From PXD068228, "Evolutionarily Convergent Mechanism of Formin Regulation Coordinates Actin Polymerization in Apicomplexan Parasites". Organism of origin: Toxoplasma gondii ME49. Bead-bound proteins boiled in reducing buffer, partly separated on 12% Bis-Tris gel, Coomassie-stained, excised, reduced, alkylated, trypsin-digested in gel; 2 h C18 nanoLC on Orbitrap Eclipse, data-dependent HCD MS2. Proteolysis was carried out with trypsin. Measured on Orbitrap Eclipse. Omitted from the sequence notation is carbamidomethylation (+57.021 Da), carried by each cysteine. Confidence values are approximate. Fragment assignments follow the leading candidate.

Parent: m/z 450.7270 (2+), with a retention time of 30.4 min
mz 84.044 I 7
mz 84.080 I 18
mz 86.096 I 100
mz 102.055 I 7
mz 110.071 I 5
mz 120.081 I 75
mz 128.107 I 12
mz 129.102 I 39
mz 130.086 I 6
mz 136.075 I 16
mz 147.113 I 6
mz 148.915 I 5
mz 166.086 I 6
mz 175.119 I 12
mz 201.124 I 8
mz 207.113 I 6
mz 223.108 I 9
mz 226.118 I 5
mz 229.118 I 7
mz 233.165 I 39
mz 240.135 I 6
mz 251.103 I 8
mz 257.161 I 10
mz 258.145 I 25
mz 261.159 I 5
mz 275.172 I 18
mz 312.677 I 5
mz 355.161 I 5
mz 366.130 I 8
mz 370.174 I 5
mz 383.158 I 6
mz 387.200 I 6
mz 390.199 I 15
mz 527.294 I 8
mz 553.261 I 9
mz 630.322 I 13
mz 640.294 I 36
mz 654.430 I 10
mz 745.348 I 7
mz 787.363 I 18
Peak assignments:
  147.113 y1
  275.172 y2
  390.199 y3
  553.261 y4
  640.294 y5
  787.363 y6
  261.159 b2
  129.102 y1-H2O
  130.086 y1-NH3
  257.161 y2-H2O
  258.145 y2-NH3
  233.165 a2
  223.108 internal SY-CO
  251.103 internal SY
  366.130 internal SYD
  84.044 immonium Q-NH3
  84.080 immonium K-NH3
  86.096 immonium L/I
  120.081 immonium F
  136.075 immonium Y
Best hit: LFSYDQK [99%]
Mods: none | Molecular formula: C42H61N9O13 | Bonds covered: 6 of 6 | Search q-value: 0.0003 | Taxon: Toxoplasma gondii